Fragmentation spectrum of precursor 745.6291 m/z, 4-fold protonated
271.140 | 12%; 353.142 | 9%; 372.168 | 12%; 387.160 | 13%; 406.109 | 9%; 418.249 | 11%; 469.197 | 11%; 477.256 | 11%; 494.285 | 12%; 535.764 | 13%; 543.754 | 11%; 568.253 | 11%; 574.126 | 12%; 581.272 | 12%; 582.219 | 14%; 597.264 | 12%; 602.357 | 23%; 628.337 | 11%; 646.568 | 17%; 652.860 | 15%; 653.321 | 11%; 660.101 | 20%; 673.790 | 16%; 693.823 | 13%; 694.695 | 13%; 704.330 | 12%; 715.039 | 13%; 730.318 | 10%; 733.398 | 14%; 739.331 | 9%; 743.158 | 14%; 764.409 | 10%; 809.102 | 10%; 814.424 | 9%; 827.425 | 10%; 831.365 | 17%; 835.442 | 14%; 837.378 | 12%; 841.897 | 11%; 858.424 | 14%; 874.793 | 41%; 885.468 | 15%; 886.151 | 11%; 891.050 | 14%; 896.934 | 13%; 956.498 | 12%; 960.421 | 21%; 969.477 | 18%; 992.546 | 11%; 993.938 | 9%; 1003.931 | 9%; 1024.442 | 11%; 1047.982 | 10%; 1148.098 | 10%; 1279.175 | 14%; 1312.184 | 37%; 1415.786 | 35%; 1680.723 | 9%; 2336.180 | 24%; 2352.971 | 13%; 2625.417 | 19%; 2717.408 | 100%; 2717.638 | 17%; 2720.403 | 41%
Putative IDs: {"TC[Carbamidomethyl]PPTKPGM[Oxidation]LNVHLLPHTHDDVGWLK": 0.60, "something unlisted": 0.40}
Precursor neutral mass: 2978.487 Da
Matched peaks:
mz,ion
602.36,y5
969.48,y8
535.76,y9(2+)
1148.10,y20(2+)
814.42,y7-H2O

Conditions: Source species: Mus musculus. The sample: material: sperm from caudal epididymis; time: 8 weeks old; multiplexed genotypes: Tmem232 knockout and wild type. Proteins were subjected to digestion with trypsin. Note that the instrument was timsTOF Pro. Fragment peaks have been charge-reduced to 1+ wherever their charge could be determined.